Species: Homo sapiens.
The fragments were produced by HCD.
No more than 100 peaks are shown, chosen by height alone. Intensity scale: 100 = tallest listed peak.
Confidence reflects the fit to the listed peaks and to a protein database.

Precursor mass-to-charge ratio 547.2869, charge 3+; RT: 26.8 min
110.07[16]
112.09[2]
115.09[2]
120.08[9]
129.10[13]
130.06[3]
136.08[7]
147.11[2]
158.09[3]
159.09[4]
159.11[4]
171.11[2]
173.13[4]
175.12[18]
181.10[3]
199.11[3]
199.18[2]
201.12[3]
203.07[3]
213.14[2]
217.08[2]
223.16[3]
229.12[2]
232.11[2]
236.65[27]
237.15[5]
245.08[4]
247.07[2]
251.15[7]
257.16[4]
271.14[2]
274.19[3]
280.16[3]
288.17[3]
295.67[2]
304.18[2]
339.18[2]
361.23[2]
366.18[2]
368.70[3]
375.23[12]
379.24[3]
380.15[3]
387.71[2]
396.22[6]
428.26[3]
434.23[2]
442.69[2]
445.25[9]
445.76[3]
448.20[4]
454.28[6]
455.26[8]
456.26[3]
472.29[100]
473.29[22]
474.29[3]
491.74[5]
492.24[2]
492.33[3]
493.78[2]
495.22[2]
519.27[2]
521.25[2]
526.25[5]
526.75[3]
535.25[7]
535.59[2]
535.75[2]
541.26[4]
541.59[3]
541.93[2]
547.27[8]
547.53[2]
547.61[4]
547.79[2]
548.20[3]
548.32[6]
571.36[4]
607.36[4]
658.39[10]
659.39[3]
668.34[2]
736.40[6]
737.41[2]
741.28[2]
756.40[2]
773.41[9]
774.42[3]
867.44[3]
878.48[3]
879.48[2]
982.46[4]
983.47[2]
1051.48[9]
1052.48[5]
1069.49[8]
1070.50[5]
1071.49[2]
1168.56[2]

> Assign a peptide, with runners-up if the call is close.
KLHIDEMDSVPTVR (firm, 99%)

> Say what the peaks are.
110.07 → immonium H
112.09 → immonium R-NH3
158.09 → y_1-NH3
171.11 → internal-PT-CO
173.13 → internal-TV-CO
175.12 → y_1
181.10 → internal-PT-H2O
199.11 → internal-PT
201.12 → internal-TV
203.07 → internal-DS
217.08 → internal-DE-CO
223.16 → internal-LH-CO
229.12 → internal-ID
236.65 → y_4++
237.15 → y_4++ isotope
245.08 → internal-DE
247.07 → internal-MD
251.15 → internal-LH
257.16 → y_2-NH3
274.19 → y_2
295.67 → b_5-NH3++
304.18 → b_5++
361.23 → b_3-H2O
366.18 → internal-HID
368.70 → b_6++
375.23 → y_3
379.24 → b_3
454.28 → y_4-H2O
455.26 → y_4-NH3
456.26 → y_4-NH3 isotope
472.29 → y_4
473.29 → y_4 isotope
474.29 → y_4 2nd isotope
491.74 → b_8++
492.24 → b_8++ isotope
492.33 → b_4
495.22 → internal-HIDE
526.25 → b_9-H2O++
526.75 → b_9-H2O++ isotope
535.25 → b_9++
535.75 → b_9++ isotope
571.36 → y_5
607.36 → b_5
658.39 → y_6
659.39 → y_6 isotope
736.40 → b_6
737.41 → b_6 isotope
773.41 → y_7
774.42 → y_7 isotope
867.44 → b_7
982.46 → b_8
983.47 → b_8 isotope
1051.48 → b_9-H2O
1052.48 → b_9-H2O isotope
1069.49 → b_9
1070.50 → b_9 isotope
1071.49 → b_9 2nd isotope
1168.56 → b_10

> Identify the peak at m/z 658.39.
Peak at m/z 658.39, assigned y_6: the last 6 residues (SVPTVR), charge 1+.